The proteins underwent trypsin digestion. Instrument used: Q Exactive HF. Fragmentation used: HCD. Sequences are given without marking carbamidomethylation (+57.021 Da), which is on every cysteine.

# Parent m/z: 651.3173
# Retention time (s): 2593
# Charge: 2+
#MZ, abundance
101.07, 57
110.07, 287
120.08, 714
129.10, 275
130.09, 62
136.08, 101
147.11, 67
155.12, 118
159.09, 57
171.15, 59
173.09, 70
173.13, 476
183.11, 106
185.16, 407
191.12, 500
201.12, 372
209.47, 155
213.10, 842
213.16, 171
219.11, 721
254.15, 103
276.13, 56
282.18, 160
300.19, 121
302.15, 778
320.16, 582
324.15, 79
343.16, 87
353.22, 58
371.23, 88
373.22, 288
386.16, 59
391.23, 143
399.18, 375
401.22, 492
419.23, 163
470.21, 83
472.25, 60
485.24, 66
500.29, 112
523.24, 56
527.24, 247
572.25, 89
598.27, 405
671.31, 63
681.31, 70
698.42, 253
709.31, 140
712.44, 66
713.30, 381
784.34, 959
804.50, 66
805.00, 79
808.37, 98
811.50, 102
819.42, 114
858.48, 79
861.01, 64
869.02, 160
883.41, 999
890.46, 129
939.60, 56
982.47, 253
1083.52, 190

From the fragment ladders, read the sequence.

The precursor appears at m/z 651.3173 with charge 2+; its neutral mass is 1300.620 Da.

y series, reading in from the C-terminus, initial value water plus a proton (19.018):
y2 213.10: +194.08 = a gap, perhaps G + H
y3 399.18: +186.08 = W
y4 470.21: +71.03 = A
y5 527.24: +57.03 = G
y6 598.27: +71.03 = A
y7 713.30: +115.03 = D
y8 784.34: +71.04 = A
y9 883.41: +99.07 = V
y10 982.47: +99.06 = V
y11 1083.52: +101.05 = T
Remainder from the last y ion to MH+: 218.11 = a gap, perhaps A + F

The b series is read from the N-terminus and starts from a proton (1.007):
b2 219.11: +218.10 = a gap, perhaps A + F
b3 320.16: +101.05 = T
b4 419.23: +99.07 = V

These singly charged ions give only part of the sequence: <218.10>TVVADAGAW<194.08>.

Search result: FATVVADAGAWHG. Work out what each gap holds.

The gap of 218.10 is FA, calculated 218.106.
The gap of 194.08 is HG, calculated 194.080.
Whole peptide: calculated 1300.620 Da, measured 1300.620.

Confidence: confident
Peak annotations:
m/z 883.41: y9
m/z 784.34: y8
m/z 213.10: y2
m/z 302.15: b3-H2O
m/z 219.11: b2
m/z 120.08: F immonium
m/z 320.16: b3
m/z 191.12: a2
m/z 401.22: b4-H2O
m/z 173.13: int(TV-CO)
m/z 598.27: y6
m/z 713.30: y7
m/z 399.18: y3
m/z 201.12: int(TV)
m/z 110.07: H immonium
m/z 982.47: y10
m/z 527.24: y5
m/z 1083.52: y11
m/z 419.23: b4
m/z 282.18: int(TVV-H2O)
m/z 391.23: a4
m/z 300.19: int(TVV)
m/z 500.29: b5-H2O
m/z 183.11: int(TV-H2O)
m/z 371.23: int(ATVV)
m/z 470.21: y4
m/z 324.15: int(WH)
m/z 173.09: int(AT)
m/z 159.09: W immonium